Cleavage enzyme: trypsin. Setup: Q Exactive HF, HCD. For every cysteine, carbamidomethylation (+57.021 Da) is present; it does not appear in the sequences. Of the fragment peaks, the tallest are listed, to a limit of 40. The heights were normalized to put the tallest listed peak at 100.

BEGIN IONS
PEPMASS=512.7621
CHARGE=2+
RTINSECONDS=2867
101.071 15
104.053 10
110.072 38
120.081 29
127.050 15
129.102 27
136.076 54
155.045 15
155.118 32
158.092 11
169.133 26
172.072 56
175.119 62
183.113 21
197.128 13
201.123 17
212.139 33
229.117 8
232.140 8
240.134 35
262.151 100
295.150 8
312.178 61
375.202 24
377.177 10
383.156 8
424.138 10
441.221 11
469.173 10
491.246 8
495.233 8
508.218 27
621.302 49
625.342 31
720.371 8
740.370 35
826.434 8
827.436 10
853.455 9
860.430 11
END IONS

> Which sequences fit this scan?
GNLDIAEHR (99%)

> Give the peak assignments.
110.072,H immonium
155.045,b2-NH3
158.092,y1-NH3
172.072,b2
175.119,y1
295.150,y2-NH3
312.178,y2
383.156,b4-NH3
441.221,y3
495.233,y4-NH3
625.342,y5
740.370,y6
853.455,y7

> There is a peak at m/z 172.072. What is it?
That's b2 at m/z 172.072, in other words the first 2 residues (GN), charge 1+.

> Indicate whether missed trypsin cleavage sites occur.
Missed sites: 0.

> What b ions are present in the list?
b2.

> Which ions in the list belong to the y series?
y1, y2, y3, y5, y6 and y7.